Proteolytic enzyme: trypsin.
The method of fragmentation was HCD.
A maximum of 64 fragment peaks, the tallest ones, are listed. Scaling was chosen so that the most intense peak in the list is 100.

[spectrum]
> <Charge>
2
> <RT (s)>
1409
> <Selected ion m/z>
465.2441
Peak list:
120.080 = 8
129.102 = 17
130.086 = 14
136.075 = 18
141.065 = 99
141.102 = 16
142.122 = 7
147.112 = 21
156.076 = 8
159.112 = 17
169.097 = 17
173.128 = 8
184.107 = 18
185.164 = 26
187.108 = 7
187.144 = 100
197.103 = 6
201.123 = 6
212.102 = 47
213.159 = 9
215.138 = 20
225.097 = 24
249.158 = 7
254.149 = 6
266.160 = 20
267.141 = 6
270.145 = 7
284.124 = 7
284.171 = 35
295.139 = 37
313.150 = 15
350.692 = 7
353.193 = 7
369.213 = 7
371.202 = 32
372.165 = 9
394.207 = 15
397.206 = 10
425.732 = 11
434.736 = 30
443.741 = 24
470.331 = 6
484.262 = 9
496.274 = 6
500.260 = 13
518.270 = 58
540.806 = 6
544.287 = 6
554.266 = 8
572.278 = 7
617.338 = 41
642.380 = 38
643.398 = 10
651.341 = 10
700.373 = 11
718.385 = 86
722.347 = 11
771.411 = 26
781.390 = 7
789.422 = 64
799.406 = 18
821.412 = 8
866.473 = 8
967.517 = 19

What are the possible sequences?
[+43.0058]-PATVFSHK
Match probability: 0.99

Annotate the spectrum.
141.065  b1
718.385  y6
789.422  y7
518.270  y4
212.102  b2
617.338  y5
295.139  b3-H2O
284.171  y2
371.202  y3
771.411  y7-H2O
225.097  internal SH
147.112  y1
266.160  y2-H2O
184.107  a2
129.102  y1-H2O
313.150  b3
394.207  b4-H2O
130.086  y1-NH3
500.260  y4-H2O
700.373  y6-H2O
372.165  internal FSH
173.128  internal TV-CO
120.080  imm. F
350.692  y6-H2O^2+
353.193  y3-H2O
201.123  internal TV
197.103  internal SH-CO
267.141  y2-NH3

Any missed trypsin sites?
Zero.

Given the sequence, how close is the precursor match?
The theoretical value, m/z 465.2456, yields a relative error of -3.2 ppm.